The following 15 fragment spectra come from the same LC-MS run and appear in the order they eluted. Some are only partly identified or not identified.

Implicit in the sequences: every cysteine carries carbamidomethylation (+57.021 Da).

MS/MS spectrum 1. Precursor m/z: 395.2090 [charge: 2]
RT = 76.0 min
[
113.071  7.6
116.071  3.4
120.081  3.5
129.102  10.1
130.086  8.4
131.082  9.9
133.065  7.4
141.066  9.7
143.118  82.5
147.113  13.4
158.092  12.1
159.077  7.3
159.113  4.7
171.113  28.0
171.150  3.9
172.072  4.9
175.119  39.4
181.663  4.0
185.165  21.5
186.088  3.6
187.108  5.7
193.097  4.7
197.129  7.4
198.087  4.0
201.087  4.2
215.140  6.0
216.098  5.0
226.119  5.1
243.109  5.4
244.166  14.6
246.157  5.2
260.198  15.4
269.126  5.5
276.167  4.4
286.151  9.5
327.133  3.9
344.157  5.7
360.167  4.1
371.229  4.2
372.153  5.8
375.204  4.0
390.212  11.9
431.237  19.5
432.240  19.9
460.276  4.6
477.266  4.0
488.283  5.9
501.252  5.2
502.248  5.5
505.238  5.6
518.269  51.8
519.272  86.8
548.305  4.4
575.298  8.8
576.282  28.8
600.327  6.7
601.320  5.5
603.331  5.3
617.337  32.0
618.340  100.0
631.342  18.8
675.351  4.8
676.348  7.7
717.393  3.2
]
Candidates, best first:
- GTGNAELK	90%
Formula: C32H56N10O13; Share of listed intensity explained: 13%; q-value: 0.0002
Peak identities: 631.342 (y6), 260.198 (y2), 147.113 (y1), 129.102 (y1-H2O), 131.082 (a2), 141.066 (b2-H2O), 130.086 (y1-NH3), 159.077 (b2), 216.098 (b3), 460.276 (y4), 371.229 (y3-H2O), 198.087 (b3-H2O)

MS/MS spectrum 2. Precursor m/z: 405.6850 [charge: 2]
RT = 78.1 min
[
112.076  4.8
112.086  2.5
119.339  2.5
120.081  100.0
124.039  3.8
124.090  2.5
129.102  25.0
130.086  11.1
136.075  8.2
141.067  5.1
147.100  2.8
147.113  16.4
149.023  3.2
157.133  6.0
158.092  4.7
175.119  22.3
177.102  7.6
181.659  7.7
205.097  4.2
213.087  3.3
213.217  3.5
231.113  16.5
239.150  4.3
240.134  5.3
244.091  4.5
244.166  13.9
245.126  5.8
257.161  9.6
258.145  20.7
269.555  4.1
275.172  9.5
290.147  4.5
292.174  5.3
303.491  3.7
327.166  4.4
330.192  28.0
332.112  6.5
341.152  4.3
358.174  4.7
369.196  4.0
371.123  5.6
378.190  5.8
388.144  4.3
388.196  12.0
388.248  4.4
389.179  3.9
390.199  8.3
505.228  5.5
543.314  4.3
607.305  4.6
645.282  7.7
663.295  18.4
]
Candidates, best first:
- FGTDDQK	99%
Formula: C34H51N9O14; Share of listed intensity explained: 52%; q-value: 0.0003
Peak identities: 120.081 (immonium F), 129.102 (y1-H2O), 258.145 (y2-NH3), 663.295 (y6), 147.113 (y1), 130.086 (y1-NH3), 257.161 (y2-H2O), 275.172 (y2), 390.199 (y3), 645.282 (y6-H2O), 177.102 (a2), 332.112 (internal TDD), 505.228 (y4), 244.091 (internal DQ), 205.097 (b2)

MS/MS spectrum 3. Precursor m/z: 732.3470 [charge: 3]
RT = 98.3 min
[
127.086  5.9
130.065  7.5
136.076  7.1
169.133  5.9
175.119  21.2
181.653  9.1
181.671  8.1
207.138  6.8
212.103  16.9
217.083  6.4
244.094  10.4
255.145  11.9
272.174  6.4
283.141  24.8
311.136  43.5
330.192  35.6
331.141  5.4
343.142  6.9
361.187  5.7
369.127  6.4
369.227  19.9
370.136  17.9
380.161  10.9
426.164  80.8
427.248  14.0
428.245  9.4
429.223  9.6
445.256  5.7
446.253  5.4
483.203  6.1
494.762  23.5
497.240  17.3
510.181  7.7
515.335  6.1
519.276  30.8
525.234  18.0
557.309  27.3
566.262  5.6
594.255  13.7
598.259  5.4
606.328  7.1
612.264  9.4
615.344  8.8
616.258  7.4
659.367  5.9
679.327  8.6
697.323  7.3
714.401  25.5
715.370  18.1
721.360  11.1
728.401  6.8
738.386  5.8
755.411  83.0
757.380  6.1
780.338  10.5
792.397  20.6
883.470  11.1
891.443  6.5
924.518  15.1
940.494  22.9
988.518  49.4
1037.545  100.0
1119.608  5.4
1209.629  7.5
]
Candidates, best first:
- [Gln->pyro-Glu]-QAQDVSWGMTAPGGAPTPVADR	99%
Formula: C94H143N27O32S; Share of listed intensity explained: 56%; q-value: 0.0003
Peak identities: 1037.545 (y11), 755.411 (y7), 426.164 (b4), 311.136 (b3), 519.276 (y11++), 557.309 (y5), 283.141 (a3), 940.494 (y10), 175.119 (y1), 792.397 (y16++), 525.234 (b5), 497.240 (a5), 212.103 (internal PGG), 594.255 (b6-H2O), 883.470 (y9), 780.338 (b7-H2O), 244.094 (internal QD), 612.264 (b6), 1209.629 (y13), 738.386 (y7-NH3), 361.187 (y3), 331.141 (internal SWG)

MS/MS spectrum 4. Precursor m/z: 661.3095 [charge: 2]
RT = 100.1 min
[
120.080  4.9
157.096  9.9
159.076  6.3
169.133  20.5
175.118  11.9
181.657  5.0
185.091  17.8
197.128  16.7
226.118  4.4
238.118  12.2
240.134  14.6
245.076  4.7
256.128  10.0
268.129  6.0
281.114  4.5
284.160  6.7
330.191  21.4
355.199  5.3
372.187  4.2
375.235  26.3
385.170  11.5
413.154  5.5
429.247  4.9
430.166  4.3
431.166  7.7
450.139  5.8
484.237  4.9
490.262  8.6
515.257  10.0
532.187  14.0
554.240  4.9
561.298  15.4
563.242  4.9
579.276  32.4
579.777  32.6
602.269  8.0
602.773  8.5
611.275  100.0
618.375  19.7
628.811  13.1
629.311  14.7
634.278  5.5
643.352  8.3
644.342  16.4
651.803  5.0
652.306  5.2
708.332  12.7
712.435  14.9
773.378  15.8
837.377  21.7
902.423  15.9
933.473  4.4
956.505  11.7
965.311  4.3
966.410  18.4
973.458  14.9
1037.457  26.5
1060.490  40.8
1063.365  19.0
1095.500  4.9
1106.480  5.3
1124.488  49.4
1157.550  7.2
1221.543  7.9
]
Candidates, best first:
- VPSAEEM[Oxidation]ADSLR as its M+1 isotope	90%
Formula: C53H89N15O22S; Share of listed intensity explained: 73%
Peak identities: 611.275 (y11++), 1124.488 (y10), 1060.490 (y10-CH4SO), 579.777 (y11-CH4SO++ 13C), 579.276 (y11-CH4SO++), 1037.457 (y9), 375.235 (y3), 837.377 (y7), 169.133 (a2), 966.410 (y8), 185.091 (internal PS), 197.128 (b2), 902.423 (y8-CH4SO), 773.378 (y7-CH4SO), 561.298 (y5), 973.458 (y9-CH4SO), 629.311 (prec-CH4SO++ 13C), 628.811 (prec-CH4SO++), 708.332 (y6), 238.118 (internal PSA-H2O), 175.118 (y1), 385.170 (internal PSAE), 256.128 (internal PSA), 157.096 (internal PS-CO), 490.262 (y4), 602.773 (y11-H2O++ 13C), 602.269 (y11-H2O++), 1221.543 (y11), 1157.550 (y11-CH4SO), 284.160 (b3), 159.076 (internal SA), 1106.480 (y10-H2O), 355.199 (b4), 652.306 (prec-H2O++ 13C), 651.803 (prec-H2O++), 484.237 (b5)

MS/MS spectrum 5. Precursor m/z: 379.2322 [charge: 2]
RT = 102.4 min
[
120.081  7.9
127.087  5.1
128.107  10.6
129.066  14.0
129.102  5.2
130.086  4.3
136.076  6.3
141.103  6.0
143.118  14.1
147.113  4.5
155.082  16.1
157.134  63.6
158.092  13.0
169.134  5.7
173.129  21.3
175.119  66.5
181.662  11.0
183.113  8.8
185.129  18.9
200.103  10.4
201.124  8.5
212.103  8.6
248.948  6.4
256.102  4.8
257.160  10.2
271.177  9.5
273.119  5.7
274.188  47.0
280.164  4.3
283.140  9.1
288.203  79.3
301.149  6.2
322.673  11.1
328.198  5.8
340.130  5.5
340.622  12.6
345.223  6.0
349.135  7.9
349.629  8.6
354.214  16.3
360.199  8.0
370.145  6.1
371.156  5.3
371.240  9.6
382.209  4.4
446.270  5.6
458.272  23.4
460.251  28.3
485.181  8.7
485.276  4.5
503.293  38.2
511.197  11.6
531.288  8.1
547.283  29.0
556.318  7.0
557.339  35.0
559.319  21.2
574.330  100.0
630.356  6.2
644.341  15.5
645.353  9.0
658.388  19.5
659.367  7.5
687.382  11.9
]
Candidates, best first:
- VTVSPVR	99%
Formula: C33H60N10O10; Share of listed intensity explained: 28%; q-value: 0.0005
Peak identities: 175.119 (y1), 274.188 (y2), 557.339 (y5), 458.272 (y4), 173.129 (a2), 658.388 (y6), 354.214 (y3-NH3), 158.092 (y1-NH3), 257.160 (y2-NH3), 371.240 (y3), 183.113 (b2-H2O), 201.124 (b2)

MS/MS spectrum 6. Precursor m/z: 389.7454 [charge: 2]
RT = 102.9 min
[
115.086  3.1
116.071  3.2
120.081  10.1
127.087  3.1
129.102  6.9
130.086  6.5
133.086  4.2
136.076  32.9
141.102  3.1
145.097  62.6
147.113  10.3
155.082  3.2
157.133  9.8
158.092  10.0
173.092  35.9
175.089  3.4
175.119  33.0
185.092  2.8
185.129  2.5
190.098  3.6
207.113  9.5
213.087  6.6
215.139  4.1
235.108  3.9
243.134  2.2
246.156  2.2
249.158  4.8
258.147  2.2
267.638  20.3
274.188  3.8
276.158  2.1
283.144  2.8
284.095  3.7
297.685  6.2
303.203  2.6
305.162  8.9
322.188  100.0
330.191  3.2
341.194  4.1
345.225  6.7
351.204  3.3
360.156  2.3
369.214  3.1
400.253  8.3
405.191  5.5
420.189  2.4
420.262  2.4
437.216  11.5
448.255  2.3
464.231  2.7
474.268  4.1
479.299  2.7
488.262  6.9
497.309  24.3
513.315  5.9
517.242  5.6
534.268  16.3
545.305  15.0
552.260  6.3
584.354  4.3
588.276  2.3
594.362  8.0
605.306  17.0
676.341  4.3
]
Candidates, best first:
- LAPPPGVK	90%
Formula: C37H63N9O9; Share of listed intensity explained: 15%; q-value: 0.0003
Peak identities: 497.309 (y5), 147.113 (y1), 157.133 (a2), 400.253 (y4), 594.362 (y6), 129.102 (y1-H2O), 130.086 (y1-NH3), 297.685 (y6++), 249.158 (y5++), 303.203 (y3), 185.129 (b2)
Probably co-isolated: TAAPDFR/2 at m/z 389.20, with 173.092 (b2), 175.119 (y1), 322.188 (y2), 437.216 (y3), 534.268 (y4), 605.306 (y5), 676.341 (y6)

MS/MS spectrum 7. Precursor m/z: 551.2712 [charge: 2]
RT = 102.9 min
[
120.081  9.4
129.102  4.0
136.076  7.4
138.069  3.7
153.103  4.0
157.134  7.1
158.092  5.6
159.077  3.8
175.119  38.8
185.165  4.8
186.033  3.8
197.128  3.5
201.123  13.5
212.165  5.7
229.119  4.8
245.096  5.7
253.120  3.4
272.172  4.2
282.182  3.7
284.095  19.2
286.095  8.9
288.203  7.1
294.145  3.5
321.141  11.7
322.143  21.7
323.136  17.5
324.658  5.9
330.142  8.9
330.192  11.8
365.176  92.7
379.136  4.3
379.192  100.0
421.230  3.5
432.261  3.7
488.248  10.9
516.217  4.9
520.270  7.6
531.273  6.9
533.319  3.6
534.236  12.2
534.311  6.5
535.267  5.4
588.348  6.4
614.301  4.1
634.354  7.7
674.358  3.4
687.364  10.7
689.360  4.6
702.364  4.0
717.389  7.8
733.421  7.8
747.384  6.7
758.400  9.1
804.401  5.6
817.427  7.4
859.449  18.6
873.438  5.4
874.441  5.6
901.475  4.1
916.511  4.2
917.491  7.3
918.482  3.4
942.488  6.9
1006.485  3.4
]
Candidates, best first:
- DIDAGVPMQR	90%
Formula: C45H76N14O16S; Share of listed intensity explained: 15%; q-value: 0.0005
Peak identities: 175.119 (y1), 201.123 (a2), 687.364 (y6), 758.400 (y7), 531.273 (y4), 874.441 (y8 13C), 158.092 (y1-NH3), 873.438 (y8), 229.119 (b2)

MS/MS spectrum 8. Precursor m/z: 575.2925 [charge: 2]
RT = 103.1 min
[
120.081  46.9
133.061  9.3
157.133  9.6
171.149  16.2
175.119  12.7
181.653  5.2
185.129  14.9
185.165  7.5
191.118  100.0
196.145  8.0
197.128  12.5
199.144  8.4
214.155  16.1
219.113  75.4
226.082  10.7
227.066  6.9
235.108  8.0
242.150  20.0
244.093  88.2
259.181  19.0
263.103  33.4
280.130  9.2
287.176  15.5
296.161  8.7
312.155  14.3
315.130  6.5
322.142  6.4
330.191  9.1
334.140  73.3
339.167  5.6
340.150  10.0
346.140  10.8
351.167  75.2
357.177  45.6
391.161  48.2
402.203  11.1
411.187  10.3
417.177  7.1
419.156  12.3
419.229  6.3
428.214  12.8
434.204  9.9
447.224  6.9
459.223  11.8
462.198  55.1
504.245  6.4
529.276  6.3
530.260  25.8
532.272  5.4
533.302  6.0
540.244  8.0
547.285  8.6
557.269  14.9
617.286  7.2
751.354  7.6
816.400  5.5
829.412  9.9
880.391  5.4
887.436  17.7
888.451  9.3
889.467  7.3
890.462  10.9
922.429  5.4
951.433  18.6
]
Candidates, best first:
- VVAEM[Oxidation]QAVMR	60%
- VVAEMQAVM[Oxidation]R	30%
Localization is not certain.
Peak identities for the first candidate: 951.433 (y8), 887.436 (y8-CH4SO), 171.149 (a2), 175.119 (y1), 199.144 (b2), 751.354 (y6), 816.400 (y7-CH4SO), 880.391 (y7)

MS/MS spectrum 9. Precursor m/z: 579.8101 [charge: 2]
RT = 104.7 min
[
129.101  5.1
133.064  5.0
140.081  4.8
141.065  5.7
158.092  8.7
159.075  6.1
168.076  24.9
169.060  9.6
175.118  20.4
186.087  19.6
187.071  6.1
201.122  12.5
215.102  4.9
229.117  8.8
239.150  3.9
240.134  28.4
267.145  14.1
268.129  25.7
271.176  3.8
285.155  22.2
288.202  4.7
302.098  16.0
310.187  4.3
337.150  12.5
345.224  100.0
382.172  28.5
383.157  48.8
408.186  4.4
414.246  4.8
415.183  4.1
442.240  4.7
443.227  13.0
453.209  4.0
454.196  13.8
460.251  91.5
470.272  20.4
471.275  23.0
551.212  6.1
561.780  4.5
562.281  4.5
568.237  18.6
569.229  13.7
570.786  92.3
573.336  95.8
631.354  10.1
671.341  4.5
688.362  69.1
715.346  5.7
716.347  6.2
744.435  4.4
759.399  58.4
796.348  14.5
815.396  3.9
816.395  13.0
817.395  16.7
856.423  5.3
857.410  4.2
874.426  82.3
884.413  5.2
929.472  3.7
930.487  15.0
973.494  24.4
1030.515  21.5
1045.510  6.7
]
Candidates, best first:
- VEDAISAGQIR	90%
Formula: C48H83N15O18; Share of listed intensity explained: 7%; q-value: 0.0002
Peak identities: 175.118 (y1), 930.487 (y9), 201.122 (a2), 631.354 (y6), 229.117 (b2), 158.092 (y1-NH3), 288.202 (y2), 744.435 (y7), 415.183 (b4), 271.176 (y2-NH3)

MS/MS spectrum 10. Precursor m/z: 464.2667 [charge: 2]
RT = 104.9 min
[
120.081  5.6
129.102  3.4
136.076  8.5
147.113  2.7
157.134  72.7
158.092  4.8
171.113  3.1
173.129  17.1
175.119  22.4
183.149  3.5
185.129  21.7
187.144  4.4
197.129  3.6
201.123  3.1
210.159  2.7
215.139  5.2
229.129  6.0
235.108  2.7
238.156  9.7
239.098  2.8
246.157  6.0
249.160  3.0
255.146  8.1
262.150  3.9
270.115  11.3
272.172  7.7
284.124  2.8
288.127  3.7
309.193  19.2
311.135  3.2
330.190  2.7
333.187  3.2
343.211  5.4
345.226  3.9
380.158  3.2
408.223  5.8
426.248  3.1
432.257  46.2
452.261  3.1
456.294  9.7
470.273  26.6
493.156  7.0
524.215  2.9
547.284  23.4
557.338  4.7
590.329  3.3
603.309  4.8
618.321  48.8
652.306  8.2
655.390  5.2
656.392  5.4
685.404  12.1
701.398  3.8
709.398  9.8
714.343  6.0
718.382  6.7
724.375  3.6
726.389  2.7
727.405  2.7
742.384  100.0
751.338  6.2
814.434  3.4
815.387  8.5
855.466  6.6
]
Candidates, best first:
- LEQTALPR	90%
Formula: C40H70N12O13; Share of listed intensity explained: 12%; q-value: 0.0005
Peak identities: 175.119 (y1), 685.404 (y6), 456.294 (y4), 255.146 (y2-NH3), 272.172 (y2), 215.139 (a2), 158.092 (y1-NH3), 557.338 (y5), 814.434 (y7)

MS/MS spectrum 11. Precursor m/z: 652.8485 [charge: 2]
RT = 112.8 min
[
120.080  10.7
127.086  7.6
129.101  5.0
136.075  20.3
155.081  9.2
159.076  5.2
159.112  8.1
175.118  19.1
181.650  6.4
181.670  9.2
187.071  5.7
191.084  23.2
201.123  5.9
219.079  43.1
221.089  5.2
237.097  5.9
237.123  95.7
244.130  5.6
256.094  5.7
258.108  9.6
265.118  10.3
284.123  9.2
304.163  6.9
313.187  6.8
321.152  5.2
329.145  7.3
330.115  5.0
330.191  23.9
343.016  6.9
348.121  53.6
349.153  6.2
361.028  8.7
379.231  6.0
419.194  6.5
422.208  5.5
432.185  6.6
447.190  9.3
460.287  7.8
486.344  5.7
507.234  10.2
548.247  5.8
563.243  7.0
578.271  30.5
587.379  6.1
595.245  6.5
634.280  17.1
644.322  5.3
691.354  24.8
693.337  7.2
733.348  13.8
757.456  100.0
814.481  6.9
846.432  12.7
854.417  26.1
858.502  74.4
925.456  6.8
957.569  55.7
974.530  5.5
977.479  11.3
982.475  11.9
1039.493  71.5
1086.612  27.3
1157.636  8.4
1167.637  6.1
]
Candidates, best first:
- M[Oxidation]AEVTPTVTALR	99%
Formula: C55H97N15O19S; Share of listed intensity explained: 43%; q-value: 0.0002
Peak identities: 757.456 (y7), 858.502 (y8), 957.569 (y9), 348.121 (b3), 219.079 (b2), 1086.612 (y10), 191.084 (a2), 175.118 (y1), 447.190 (b4), 155.081 (b2-CH4SO), 284.123 (b3-CH4SO), 460.287 (y4), 419.194 (a4), 379.231 (y7++), 201.123 (internal VT), 330.115 (b3-H2O)

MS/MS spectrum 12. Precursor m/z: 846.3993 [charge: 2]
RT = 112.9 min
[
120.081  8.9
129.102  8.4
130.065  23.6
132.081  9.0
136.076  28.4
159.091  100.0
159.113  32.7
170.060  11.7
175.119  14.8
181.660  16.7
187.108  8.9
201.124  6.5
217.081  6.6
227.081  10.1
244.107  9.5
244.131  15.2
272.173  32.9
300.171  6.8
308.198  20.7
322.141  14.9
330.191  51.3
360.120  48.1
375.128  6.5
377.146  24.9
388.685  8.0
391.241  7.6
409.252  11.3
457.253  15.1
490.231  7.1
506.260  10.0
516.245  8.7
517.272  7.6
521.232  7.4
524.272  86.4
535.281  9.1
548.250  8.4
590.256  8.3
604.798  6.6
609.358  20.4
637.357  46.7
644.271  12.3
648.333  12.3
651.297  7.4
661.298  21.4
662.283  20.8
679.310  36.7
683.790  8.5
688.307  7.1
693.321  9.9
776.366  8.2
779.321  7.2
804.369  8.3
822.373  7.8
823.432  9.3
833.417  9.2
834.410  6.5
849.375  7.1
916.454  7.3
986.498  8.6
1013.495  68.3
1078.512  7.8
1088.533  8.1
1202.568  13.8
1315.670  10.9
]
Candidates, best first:
- TGYATNAPPITDIWGD	90%
Formula: C76H110N18O26; Share of listed intensity explained: 49%; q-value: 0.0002
Peak identities: 159.091 (immonium W), 524.272 (internal PPITD), 1013.495 (y9), 637.357 (internal PPITDI), 679.310 (b7), 136.076 (immonium Y), 377.146 (y3), 661.298 (b7-H2O), 662.283 (b7-NH3), 308.198 (internal PPI), 322.141 (b3), 1202.568 (b12), 1315.670 (b13), 516.245 (internal TDIW), 986.498 (b10), 590.256 (b6-H2O), 776.366 (b8), 916.454 (y8), 490.231 (y4), 688.307 (y6-H2O)

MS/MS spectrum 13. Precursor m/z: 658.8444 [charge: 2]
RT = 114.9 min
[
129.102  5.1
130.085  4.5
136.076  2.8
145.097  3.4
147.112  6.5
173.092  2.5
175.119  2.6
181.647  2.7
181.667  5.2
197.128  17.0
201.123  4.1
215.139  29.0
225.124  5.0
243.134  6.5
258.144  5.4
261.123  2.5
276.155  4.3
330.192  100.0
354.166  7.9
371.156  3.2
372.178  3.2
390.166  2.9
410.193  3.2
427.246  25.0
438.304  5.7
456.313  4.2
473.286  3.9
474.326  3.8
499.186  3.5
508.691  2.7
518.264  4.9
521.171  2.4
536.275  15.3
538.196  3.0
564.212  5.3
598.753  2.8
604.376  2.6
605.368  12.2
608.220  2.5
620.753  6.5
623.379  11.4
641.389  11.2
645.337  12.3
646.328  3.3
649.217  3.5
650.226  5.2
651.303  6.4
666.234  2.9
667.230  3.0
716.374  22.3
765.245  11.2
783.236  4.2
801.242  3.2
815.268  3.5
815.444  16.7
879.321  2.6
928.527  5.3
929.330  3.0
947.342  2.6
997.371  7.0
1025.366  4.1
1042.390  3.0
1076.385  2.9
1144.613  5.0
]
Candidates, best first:
- TASELVAGDLAGGR	99%
Formula: C54H93N17O21; Share of listed intensity explained: 16%; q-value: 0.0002
Peak identities: 716.374 (y8), 815.444 (y9), 645.337 (y7), 928.527 (y10), 1144.613 (y12), 473.286 (y5), 145.097 (a2), 371.156 (b4-H2O), 175.119 (y1), 173.092 (b2)

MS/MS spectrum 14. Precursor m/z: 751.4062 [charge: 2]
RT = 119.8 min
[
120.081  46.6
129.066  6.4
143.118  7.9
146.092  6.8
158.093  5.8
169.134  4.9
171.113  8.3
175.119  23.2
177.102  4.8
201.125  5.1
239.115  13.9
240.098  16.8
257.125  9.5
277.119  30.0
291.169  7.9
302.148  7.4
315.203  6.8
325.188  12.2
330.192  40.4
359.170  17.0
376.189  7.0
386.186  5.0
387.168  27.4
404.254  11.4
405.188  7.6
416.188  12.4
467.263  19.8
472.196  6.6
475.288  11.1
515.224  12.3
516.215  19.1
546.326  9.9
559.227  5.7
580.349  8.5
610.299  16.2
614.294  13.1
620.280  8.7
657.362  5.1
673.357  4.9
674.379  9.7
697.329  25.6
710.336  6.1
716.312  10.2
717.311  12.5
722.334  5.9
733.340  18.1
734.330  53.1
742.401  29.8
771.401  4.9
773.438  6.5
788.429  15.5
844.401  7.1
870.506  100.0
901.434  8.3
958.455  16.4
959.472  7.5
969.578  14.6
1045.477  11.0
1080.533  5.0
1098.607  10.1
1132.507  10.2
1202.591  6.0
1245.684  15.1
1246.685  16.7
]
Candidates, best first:
- QQFEVPVQAAIGSK	99%
Formula: C67H108N18O21; Share of listed intensity explained: 56%; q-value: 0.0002
Peak identities: 870.506 (y9), 120.081 (immonium F), 277.119 (internal FE), 742.401 (prec-H2O++), 387.168 (b3-NH3), 467.263 (internal PVQAA), 516.215 (b4-NH3), 240.098 (b2-NH3), 1246.685 (y12 13C), 1245.684 (y12), 969.578 (y10), 239.115 (b2-H2O), 614.294 (b5-H2O), 515.224 (b4-H2O), 325.188 (internal PVQ), 404.254 (y4), 475.288 (y5), 1098.607 (y11), 546.326 (y6), 674.379 (y7), 257.125 (b2), 580.349 (internal PVQAAI), 171.113 (internal IG), 143.118 (internal IG-CO), 291.169 (y3), 376.189 (internal FEV), 773.438 (y8), 657.362 (y7-NH3), 1080.533 (b10-H2O), 386.186 (b3-H2O)

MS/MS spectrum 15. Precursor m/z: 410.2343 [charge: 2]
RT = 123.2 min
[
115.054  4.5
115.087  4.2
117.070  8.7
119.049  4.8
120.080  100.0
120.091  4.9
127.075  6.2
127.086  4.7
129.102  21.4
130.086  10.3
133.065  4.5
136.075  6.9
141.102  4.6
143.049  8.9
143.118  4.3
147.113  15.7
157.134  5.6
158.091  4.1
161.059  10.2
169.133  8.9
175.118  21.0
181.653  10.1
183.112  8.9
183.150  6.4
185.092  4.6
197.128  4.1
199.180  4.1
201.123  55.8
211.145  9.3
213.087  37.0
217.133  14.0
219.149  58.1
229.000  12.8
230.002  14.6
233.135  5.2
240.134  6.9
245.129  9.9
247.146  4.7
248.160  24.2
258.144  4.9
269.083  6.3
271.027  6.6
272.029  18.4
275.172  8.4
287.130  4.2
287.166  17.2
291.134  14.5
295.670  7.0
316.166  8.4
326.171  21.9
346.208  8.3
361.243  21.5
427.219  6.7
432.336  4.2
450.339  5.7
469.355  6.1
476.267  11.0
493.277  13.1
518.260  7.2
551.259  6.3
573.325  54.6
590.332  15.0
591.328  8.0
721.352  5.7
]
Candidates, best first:
- FVPDLTK	98%
Formula: C39H62N8O11; Share of listed intensity explained: 43%; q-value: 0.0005
Peak identities: 120.080 (immonium F), 219.149 (a2), 573.325 (y5), 248.160 (y2), 326.171 (internal PDL), 361.243 (y3), 129.102 (y1-H2O), 287.166 (y5++), 147.113 (y1), 476.267 (y4), 130.086 (y1-NH3), 427.219 (internal PDLT), 247.146 (b2)

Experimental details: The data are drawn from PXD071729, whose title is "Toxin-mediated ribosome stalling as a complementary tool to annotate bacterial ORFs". The sample derives from Mycobacterium tuberculosis H37Rv. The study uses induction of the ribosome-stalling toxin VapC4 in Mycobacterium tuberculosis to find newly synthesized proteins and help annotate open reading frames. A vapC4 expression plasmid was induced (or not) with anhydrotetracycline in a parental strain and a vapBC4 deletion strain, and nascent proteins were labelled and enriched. Peptides were generated by digestion with trypsin. Data were collected on Orbitrap Eclipse.